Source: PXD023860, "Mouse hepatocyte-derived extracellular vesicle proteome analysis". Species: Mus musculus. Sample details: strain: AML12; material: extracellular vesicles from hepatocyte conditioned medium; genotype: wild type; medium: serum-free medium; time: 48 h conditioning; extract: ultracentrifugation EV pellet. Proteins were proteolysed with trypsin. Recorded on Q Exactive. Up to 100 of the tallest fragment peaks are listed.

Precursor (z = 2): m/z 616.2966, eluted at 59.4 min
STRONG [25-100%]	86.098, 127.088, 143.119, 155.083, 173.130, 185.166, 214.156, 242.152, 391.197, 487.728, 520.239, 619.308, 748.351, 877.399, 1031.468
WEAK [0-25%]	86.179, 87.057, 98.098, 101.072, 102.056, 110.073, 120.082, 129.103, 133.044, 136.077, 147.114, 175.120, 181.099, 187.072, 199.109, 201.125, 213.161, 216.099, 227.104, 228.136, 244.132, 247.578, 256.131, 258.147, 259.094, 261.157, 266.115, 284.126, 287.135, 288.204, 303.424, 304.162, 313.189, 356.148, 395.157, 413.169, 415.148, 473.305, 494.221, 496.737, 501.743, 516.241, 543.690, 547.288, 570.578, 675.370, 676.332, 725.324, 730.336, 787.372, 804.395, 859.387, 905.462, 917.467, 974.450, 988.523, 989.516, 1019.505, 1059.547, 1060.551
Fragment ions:
304.162: y2 +RE
391.197: y3 +S
520.239: y4 +E
619.308: y5 +V
748.351: y6 +E
877.399: y7 +E
974.450: y8 +P
487.728: y8++
1031.468: y9 +G
516.241: y9++
201.125: b2 +SI
258.147: b3 +G
287.135: y2-NH3
730.336: y6-H2O
859.387: y7-H2O
173.130: a2
127.088: internal GP-CO
155.083: internal GP
199.109: internal PE-CO
227.104: internal PE
259.094: internal EE
266.115: internal GPE-H2O
284.126: internal GPE
356.148: internal PEE
413.169: internal GPEE
86.098: Imm-L/I
102.056: Imm-E
Candidate sequences:
* SIGPEEVESRE, 0.99
Mods: none | Explained intensity: 58% | Cleavages seen: 8 of 10 | Order not shown by the fragments: S1-I2, R10-E11